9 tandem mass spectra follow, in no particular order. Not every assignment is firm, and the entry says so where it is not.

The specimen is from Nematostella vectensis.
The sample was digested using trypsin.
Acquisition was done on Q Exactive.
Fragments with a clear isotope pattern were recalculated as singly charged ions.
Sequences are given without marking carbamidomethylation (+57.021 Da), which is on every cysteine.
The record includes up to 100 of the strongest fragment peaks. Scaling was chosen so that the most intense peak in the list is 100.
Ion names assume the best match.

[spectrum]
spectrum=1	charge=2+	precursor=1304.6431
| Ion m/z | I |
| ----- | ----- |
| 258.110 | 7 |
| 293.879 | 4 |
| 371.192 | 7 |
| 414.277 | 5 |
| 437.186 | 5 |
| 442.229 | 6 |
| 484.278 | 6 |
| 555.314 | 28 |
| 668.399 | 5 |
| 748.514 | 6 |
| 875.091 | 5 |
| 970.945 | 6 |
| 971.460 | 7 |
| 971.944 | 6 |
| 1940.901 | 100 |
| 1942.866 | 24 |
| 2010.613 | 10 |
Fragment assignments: [(1940.901, "y17"), (970.945, "y17^2+"), (258.110, "b3 +ADA"), (371.192, "b4 +L"), (484.278, "b5 +I"), (555.314, "b6 +A"), (668.399, "b7 +L")]
First choice: ADALIALPGGYGTAEELMEMITWR [60%]

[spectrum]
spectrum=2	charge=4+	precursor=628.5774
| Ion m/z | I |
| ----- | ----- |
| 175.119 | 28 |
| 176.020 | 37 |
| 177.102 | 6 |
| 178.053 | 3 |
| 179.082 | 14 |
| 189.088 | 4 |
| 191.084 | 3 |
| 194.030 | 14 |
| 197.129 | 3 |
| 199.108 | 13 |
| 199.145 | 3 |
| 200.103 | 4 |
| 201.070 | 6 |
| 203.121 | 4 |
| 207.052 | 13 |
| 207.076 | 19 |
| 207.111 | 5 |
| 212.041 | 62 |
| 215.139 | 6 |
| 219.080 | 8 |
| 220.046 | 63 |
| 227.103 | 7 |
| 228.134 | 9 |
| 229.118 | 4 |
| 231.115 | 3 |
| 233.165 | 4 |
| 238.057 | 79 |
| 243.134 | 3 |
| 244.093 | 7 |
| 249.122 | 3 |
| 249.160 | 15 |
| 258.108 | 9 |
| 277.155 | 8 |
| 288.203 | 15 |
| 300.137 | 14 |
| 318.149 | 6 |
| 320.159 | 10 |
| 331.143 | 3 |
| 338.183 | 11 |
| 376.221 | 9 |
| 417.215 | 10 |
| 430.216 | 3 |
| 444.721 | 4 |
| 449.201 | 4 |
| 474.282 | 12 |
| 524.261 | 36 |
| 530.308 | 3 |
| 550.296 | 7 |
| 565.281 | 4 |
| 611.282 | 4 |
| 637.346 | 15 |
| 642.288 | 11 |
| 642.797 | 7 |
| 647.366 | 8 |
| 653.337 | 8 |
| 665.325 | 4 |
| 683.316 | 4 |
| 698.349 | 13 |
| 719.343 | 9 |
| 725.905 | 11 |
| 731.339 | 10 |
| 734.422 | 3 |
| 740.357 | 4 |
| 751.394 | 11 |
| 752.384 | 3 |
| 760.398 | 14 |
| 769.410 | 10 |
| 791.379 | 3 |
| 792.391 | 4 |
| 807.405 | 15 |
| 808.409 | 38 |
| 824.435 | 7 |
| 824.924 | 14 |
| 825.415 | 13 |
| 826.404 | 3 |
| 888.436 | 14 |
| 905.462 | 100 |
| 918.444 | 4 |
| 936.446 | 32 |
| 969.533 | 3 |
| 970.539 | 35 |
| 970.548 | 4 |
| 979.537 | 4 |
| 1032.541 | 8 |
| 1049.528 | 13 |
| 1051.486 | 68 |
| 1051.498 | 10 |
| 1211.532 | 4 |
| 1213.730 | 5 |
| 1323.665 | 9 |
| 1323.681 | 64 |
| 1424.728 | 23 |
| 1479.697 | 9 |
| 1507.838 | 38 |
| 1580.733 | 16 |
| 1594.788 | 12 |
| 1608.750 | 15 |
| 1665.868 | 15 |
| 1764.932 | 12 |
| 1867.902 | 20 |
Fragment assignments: [(1032.541, "y10"), (1323.681, "y13 +PGH"), (1424.728, "y14 +T"), (769.410, "y15^2+ +L"), (1665.868, "y16 +Q"), (1764.932, "y17 +V"), (219.080, "b2 +MS"), (318.149, "b3 +V"), (417.215, "b4 +V"), (653.337, "y13-H2O^2+"), (760.398, "y15-H2O^2+"), (824.435, "y16-H2O^2+"), (824.924, "y16-NH3^2+"), (201.070, "b2-H2O"), (300.137, "b3-H2O"), (191.084, "a2")]
First choice: MSVVMAQVQLTPGHSGSISHFLGK [90%]
Elemental formula: C110H179N31O32S2
Source protein: Uncharacterized protein (NEMVEDRAFT_v1g247082, A7SSA0)

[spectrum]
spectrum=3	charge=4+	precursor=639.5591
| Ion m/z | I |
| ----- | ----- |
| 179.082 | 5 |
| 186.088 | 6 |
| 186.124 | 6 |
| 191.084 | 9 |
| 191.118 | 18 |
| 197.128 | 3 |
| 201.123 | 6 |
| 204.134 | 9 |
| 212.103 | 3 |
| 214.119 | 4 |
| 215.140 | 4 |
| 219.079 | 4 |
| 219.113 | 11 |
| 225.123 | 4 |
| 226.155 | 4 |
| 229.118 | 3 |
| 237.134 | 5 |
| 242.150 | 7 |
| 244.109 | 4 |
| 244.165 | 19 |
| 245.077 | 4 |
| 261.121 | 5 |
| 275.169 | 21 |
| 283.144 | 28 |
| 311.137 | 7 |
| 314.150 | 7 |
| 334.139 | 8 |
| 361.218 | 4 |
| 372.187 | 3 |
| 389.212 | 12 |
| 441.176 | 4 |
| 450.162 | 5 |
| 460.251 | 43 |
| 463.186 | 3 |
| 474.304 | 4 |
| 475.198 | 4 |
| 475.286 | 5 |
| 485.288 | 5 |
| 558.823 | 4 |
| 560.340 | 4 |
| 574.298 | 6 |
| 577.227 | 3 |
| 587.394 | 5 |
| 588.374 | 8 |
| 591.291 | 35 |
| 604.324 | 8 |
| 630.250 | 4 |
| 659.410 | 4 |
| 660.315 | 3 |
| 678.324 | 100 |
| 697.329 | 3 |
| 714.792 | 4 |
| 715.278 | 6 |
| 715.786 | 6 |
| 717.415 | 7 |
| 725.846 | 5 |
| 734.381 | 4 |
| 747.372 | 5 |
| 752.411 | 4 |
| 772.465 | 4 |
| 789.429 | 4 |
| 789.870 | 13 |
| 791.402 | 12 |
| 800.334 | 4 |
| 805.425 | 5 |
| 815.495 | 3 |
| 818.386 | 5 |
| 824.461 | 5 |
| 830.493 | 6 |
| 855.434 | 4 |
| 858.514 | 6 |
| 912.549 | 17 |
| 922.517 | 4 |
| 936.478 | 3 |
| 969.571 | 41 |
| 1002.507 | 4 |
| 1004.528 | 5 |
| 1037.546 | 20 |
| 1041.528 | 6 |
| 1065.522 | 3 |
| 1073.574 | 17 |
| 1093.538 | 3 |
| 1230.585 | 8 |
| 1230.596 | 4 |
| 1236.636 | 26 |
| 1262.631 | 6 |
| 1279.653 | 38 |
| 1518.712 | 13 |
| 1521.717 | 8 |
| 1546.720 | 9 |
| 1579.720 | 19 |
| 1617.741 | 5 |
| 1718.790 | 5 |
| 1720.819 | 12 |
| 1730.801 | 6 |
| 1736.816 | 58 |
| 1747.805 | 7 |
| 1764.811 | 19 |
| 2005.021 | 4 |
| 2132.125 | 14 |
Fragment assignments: [(204.134, "y2 +GK"), (275.169, "y3 +A"), (389.212, "y4 +N"), (460.251, "y5 +A"), (591.291, "y6 +M"), (678.324, "y7 +S"), (791.402, "y8 +L"), (219.113, "b2 +FA"), (334.139, "b3 +D"), (463.186, "b4 +E"), (577.227, "b5 +N"), (1093.538, "b9"), (1230.585, "b10 +H"), (697.329, "b11^2+ +Y"), (725.846, "b12^2+ +G"), (1521.717, "b13 +A"), (789.870, "b14^2+ +G"), (1764.811, "b15 +W"), (186.124, "y2-H2O"), (372.187, "y4-NH3"), (660.315, "y7-H2O"), (1747.805, "b15-NH3"), (191.118, "a2"), (1736.816, "a15"), (186.088, "int(GAG)")]
First choice: FADENFKLQHYGAGWLSMANAGK [99%]
Elemental formula: C116H167N31O33S
Source protein: Peptidyl-prolyl cis-trans isomerase (NEMVEDRAFT_v1g191841, A7SNV5)

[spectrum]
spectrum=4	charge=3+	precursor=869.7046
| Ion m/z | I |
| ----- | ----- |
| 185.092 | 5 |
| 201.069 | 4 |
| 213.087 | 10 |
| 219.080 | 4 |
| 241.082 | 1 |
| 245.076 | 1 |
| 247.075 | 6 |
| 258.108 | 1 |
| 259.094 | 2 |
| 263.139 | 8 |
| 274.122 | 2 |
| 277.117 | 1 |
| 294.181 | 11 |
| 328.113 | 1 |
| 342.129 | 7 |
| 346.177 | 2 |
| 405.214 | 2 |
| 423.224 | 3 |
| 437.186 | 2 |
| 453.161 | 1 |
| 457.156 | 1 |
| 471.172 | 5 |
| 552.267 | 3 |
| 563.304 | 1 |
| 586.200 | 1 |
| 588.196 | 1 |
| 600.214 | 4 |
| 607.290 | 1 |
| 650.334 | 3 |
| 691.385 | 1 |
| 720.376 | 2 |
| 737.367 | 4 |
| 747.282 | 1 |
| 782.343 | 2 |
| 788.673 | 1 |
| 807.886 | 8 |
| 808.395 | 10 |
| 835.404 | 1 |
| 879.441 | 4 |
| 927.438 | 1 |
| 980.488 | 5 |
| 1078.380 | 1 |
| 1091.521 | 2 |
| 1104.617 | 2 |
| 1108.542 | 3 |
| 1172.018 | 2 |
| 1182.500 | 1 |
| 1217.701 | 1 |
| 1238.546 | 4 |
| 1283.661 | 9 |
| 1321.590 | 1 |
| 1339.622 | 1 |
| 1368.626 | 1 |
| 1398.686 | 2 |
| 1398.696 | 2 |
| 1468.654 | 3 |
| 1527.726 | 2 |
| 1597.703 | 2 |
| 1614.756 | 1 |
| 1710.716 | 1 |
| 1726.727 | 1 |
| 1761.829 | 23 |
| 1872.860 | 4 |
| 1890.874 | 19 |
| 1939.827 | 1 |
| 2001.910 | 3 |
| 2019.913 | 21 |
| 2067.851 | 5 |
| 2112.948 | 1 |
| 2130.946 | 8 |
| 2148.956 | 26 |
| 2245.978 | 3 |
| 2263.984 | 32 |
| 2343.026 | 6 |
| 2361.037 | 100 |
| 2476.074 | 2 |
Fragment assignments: [(294.181, "y2 +FK"), (423.224, "y3 +E"), (552.267, "y4 +E"), (927.438, "y7 +EFV"), (1283.661, "y10 +SLR"), (1398.686, "y11 +D"), (1527.726, "y12 +E"), (1614.756, "y13 +S"), (807.886, "y13^2+"), (1761.829, "y14 +F"), (1890.874, "y15 +E"), (2019.913, "y16 +E"), (2148.956, "y17 +E"), (2263.984, "y18 +D"), (2361.037, "y19 +P"), (2476.074, "y20 +D"), (1238.546, "y20^2+"), (247.075, "b2 +MD"), (588.196, "b5 +PDE"), (405.214, "y3-H2O"), (1872.860, "y15-H2O"), (2001.910, "y16-H2O"), (2130.946, "y17-H2O"), (2245.978, "y18-H2O"), (2343.026, "y19-H2O"), (1172.018, "y19-H2O^2+"), (219.080, "a2"), (185.092, "int(DP-CO)"), (213.087, "int(DP)"), (241.082, "int(EE-H2O)"), (245.076, "int(DE)"), (259.094, "int(EE)"), (277.117, "int(EF)"), (328.113, "int(DPD)"), (342.129, "int(PDE)"), (457.156, "int(DPDE)"), (471.172, "int(PDEE)"), (600.214, "int(PDEEE)"), (747.282, "int(PDEEEF)")]
First choice: MDPDEEEFSEDSLREFVEEFK [99%]
Elemental formula: C113H163N25O44S
Source protein: Protein disulfide-isomerase (NEMVEDRAFT_v1g193399, A7STM8)

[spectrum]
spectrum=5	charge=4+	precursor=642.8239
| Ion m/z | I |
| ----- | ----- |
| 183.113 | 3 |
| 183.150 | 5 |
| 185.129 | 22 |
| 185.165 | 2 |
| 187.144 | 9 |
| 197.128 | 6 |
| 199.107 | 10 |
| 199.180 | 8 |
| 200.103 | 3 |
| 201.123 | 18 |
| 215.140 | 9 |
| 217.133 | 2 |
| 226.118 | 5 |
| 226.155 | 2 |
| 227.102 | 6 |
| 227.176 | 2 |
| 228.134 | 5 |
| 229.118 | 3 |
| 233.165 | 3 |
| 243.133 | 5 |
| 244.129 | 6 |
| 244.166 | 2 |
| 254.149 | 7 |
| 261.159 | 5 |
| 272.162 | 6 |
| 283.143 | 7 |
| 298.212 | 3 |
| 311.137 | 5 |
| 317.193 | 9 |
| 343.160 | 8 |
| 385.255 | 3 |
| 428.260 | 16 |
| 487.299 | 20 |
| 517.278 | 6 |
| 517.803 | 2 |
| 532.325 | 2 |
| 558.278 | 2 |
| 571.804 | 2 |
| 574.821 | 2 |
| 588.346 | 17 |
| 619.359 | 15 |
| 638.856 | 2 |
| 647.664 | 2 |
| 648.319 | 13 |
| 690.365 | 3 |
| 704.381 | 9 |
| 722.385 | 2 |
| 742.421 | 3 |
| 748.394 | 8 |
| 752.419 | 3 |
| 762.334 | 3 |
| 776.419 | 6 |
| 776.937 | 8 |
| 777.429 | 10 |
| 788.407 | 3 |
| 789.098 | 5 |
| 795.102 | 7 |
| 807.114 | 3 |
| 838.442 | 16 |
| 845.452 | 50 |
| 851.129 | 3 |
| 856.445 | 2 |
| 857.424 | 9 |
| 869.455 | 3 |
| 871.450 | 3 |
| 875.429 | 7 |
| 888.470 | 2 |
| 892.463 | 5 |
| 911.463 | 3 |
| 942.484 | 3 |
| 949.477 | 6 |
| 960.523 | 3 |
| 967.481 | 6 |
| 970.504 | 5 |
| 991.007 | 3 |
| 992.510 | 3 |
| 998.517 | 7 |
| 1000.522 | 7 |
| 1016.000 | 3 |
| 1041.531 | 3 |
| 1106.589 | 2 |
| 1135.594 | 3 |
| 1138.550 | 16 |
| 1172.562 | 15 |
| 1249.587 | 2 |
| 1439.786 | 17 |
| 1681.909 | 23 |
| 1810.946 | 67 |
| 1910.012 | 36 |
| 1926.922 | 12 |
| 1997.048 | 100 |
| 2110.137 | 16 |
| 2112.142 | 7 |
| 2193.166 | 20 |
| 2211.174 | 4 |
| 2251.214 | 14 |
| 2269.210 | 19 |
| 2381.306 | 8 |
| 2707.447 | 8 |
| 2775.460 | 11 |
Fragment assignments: [(317.193, "y3 +AAR"), (487.299, "y5 +GI"), (588.346, "y6 +T"), (838.442, "y8 +SY"), (967.481, "y9 +E"), (1138.550, "y11 +GN"), (201.123, "b2 +TV"), (875.429, "b9"), (949.477, "y9-H2O"), (1249.587, "y12-NH3"), (183.113, "b2-H2O"), (857.424, "b9-H2O"), (970.504, "b10-H2O")]
First choice: TVGSSMAQLLTAAAQGNESYTGIAAR [90%]
Elemental formula: C107H178N32O39S
Source protein: Talin (NEMVEDRAFT_v1g159935, A7RL15)

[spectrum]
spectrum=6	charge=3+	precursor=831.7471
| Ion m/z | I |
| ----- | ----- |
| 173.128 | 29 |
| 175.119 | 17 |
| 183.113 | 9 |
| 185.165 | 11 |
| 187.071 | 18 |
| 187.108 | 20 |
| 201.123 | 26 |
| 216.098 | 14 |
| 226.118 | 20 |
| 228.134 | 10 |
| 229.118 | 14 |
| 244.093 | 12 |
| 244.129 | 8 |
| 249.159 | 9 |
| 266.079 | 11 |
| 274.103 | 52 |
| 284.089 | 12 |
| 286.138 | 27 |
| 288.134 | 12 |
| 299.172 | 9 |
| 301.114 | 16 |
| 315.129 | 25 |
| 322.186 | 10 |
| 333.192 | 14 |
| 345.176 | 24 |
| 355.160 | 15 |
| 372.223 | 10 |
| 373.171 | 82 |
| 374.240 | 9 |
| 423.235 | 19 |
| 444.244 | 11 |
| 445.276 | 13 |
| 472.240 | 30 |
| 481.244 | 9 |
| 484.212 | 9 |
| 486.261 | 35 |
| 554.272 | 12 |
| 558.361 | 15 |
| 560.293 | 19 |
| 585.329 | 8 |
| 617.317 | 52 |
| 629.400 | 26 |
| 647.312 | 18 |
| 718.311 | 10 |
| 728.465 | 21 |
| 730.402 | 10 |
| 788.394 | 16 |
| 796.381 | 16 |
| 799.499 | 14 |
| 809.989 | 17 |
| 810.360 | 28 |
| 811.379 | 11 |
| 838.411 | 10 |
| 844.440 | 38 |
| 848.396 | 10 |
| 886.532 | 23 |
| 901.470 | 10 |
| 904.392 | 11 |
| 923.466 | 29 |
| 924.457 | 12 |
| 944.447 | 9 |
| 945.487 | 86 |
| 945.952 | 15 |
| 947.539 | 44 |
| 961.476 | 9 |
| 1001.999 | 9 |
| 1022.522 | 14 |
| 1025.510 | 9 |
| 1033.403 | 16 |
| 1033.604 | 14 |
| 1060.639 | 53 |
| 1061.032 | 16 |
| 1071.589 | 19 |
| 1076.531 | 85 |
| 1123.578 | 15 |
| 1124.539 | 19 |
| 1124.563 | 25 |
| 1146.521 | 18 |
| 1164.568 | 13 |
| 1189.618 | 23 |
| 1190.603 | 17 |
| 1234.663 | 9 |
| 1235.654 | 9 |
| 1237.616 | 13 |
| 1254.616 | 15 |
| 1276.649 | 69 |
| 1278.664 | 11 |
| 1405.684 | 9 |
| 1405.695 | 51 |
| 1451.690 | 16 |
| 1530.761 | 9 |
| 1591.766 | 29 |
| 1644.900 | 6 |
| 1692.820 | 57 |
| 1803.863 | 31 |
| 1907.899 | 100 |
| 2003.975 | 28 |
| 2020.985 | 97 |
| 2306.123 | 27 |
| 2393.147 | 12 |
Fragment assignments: [(374.240, "y3 +NIK"), (445.276, "y4 +A"), (558.361, "y5 +L"), (629.400, "y6 +A"), (728.465, "y7 +V"), (799.499, "y8 +A"), (886.532, "y9 +S"), (1033.604, "y10 +F"), (244.129, "b2 +KD"), (472.240, "b4 +DI"), (718.311, "b6 +DM"), (904.392, "b7 +W"), (1146.521, "b9 +EI"), (945.487, "y17-NH3^2+"), (2003.975, "y18-H2O"), (226.118, "b2-H2O"), (444.244, "a4")]
First choice: KDDIDMWEINEAFSAVALANIK [99%]
Elemental formula: C111H173N27O36S
Source protein: acetyl-CoA C-acetyltransferase (NEMVEDRAFT_v1g239738, A7RPB4)
Probably co-isolated: VSGEVLSQTWESLMTNLGHTFR, 3+, precursor 831.41. Ions: y1 175.119, b2 187.108, y2 322.186, b4 373.171, y3 423.235, y4 560.293, y5 617.317, y6 730.402, y7 844.440, y9 1076.531, y10 1189.618, y11 1276.649, y12 1405.695, y13 1591.766, y14 1692.820, y16 1907.899, y17 2020.985, y20 2306.123, y21 2393.147

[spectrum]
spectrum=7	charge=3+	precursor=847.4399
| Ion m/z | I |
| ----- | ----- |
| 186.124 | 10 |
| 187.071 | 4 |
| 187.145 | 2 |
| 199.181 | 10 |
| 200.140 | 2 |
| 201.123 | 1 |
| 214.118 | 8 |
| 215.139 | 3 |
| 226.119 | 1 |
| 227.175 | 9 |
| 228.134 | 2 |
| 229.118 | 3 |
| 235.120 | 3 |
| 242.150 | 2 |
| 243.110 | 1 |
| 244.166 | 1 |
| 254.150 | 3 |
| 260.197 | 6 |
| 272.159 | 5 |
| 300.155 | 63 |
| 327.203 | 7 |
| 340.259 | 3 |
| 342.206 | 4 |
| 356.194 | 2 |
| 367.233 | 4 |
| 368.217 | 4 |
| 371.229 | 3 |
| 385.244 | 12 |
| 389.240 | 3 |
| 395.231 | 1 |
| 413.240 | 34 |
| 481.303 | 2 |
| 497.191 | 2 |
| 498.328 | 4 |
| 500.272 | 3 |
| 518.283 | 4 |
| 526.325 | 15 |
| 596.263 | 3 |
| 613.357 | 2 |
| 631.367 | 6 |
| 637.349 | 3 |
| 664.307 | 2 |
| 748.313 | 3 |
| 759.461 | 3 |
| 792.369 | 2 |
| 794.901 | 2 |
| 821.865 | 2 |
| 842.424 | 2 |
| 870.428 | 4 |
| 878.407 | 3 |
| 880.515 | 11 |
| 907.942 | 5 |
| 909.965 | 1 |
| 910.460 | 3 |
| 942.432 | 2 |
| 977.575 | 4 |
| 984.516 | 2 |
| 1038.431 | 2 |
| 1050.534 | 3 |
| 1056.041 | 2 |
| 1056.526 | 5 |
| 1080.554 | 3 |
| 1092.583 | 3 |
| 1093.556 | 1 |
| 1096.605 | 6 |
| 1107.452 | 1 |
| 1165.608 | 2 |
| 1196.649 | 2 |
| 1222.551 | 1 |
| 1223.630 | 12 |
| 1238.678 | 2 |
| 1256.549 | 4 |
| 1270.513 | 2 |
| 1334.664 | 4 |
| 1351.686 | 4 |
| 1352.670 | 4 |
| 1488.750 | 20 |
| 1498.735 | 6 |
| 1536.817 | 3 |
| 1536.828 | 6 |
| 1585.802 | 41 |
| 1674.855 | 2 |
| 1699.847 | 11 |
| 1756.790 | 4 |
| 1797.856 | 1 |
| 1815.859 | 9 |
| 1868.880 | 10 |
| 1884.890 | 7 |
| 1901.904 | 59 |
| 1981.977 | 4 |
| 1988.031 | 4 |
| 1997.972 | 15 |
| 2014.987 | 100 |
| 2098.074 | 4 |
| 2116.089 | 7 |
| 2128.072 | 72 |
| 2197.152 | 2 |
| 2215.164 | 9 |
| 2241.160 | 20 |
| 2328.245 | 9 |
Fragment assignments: [(260.197, "y2 +IK"), (389.240, "y3 +E"), (518.283, "y4 +E"), (631.367, "y5 +L"), (759.461, "y6 +K"), (977.575, "y8 +AF"), (1223.630, "y10 +MD"), (1351.686, "y11 +Q"), (1488.750, "y12 +H"), (1585.802, "y13 +P"), (1699.847, "y14 +N"), (907.942, "y15^2+ +D"), (1901.904, "y16 +S"), (2014.987, "y17 +I"), (2128.072, "y18 +I"), (2241.160, "y19 +L"), (187.071, "b2 +AD"), (300.155, "b3 +L"), (413.240, "b4 +L"), (526.325, "b5 +I"), (371.229, "y3-H2O"), (500.272, "y4-H2O"), (613.357, "y5-H2O"), (1334.664, "y11-NH3"), (1797.856, "y15-NH3"), (1884.890, "y16-NH3"), (1997.972, "y17-NH3"), (395.231, "b4-H2O"), (272.159, "a3"), (385.244, "a4"), (498.328, "a5"), (199.181, "int(LL-CO)"), (201.123, "int(IS)"), (227.175, "int(LL)"), (229.118, "int(DL)"), (235.120, "int(PH)"), (340.259, "int(LLI)")]
First choice: ADLLIISDNPHQMDAFKLEEIK [99%]
Elemental formula: C113H182N28O36S

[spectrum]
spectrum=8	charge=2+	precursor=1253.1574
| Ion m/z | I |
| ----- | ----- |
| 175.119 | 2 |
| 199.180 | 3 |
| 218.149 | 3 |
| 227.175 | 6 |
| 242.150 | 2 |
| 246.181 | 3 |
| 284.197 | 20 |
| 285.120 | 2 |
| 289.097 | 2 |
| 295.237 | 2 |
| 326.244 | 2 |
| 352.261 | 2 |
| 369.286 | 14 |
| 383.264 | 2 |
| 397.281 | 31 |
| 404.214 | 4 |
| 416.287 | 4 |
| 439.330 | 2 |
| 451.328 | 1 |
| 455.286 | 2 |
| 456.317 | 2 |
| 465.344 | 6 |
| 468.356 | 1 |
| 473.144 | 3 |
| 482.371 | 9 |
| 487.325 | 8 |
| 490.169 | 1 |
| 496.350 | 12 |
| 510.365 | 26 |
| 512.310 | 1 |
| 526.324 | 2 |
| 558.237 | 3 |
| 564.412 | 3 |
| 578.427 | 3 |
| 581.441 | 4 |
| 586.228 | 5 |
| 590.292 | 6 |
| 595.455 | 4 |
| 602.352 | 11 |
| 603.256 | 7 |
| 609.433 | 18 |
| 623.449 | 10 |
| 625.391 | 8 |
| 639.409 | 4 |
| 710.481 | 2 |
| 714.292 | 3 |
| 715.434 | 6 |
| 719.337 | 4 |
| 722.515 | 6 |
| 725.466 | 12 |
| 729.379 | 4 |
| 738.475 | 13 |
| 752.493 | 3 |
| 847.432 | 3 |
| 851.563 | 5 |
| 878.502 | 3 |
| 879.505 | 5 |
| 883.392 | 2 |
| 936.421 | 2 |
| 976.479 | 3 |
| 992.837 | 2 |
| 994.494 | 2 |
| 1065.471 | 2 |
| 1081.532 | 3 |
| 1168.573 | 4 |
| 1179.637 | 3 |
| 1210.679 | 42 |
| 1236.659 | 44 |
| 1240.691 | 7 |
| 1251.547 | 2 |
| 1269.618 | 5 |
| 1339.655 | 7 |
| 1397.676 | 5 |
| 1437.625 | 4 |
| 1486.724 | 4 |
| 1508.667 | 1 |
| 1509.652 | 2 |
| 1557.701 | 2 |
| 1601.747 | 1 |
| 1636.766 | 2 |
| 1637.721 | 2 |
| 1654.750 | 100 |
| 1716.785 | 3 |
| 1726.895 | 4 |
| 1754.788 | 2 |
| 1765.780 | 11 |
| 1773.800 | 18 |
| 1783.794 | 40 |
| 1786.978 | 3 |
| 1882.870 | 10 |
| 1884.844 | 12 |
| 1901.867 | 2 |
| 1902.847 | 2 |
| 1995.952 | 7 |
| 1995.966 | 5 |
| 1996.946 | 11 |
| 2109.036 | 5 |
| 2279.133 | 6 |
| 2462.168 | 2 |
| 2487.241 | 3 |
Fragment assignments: [(218.149, "y2 +AK"), (404.214, "y4 +GE"), (590.292, "y5 +W"), (719.337, "y6 +E"), (847.432, "y7 +K"), (994.494, "y8 +F"), (1081.532, "y9 +S"), (1168.573, "y10 +S"), (1269.618, "y11 +T"), (1397.676, "y13 +GA"), (1557.701, "y14 +C"), (1654.750, "y15 +P"), (1783.794, "y16 +E"), (1882.870, "y17 +V"), (1995.952, "y18 +L"), (2109.036, "y19 +I"), (2279.133, "y21 +GL"), (227.175, "b2 +IL"), (284.197, "b3 +G"), (397.281, "b4 +L"), (510.365, "b5 +I"), (623.449, "b6 +L"), (722.515, "b7 +V"), (851.563, "b8 +E"), (1786.978, "b17"), (976.479, "y8-H2O"), (1637.721, "y15-NH3"), (1765.780, "y16-H2O"), (883.392, "y16-H2O^2+"), (199.180, "a2"), (369.286, "a4"), (482.371, "a5"), (595.455, "a6"), (289.097, "int(CGA)"), (326.244, "int(ILV)"), (439.330, "int(LILV)"), (455.286, "int(ILVE)"), (1996.946, "y18 isotope")]
First choice: ILGLILVEPCGATSSFKEWGEAK [99%]
Elemental formula: C114H181N27O34S
Source protein: Protein NDRG3 (NEMVEDRAFT_v1g247562, A7SUY2)

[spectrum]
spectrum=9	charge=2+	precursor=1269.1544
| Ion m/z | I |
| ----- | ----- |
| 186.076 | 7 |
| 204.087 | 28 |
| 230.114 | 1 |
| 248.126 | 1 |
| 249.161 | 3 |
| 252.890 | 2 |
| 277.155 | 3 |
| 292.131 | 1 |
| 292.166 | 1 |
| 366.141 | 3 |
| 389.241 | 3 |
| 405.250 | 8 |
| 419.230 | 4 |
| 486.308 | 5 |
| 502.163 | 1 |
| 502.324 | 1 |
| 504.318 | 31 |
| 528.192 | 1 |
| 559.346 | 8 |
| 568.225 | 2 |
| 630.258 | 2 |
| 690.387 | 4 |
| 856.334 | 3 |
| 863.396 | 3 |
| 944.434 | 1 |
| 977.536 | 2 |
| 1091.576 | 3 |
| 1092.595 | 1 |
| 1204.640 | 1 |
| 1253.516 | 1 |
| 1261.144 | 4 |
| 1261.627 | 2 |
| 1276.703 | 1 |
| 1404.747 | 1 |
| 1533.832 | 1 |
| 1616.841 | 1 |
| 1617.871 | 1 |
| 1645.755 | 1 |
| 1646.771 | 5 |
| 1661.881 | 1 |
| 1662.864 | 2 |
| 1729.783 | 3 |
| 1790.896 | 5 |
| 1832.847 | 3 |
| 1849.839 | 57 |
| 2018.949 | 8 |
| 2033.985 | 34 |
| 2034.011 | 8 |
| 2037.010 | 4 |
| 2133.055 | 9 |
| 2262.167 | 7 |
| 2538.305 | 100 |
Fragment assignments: [(389.241, "y3 +LEK"), (502.324, "y4 +L"), (559.346, "y5 +G"), (690.387, "y6 +M"), (977.536, "y9 +SSL"), (1091.576, "y10 +N"), (1404.747, "y13 +EAL"), (1661.881, "y15 +EK"), (2033.985, "y18 +PCD"), (2133.055, "y19 +V"), (277.155, "b2 +IY"), (405.250, "b3 +K"), (504.318, "b4 +V"), (2262.167, "b20"), (486.308, "b4-H2O"), (2018.949, "b18-NH3"), (249.161, "a2"), (502.163, "int(PCDE)"), (630.258, "int(PCDEK)")]
First choice: IYKVPCDEKEALNSSLMGLLEK [99%]
Elemental formula: C111H185N27O36S2
Source protein: Rab GDP dissociation inhibitor (NEMVEDRAFT_v1g163393, A7RW44)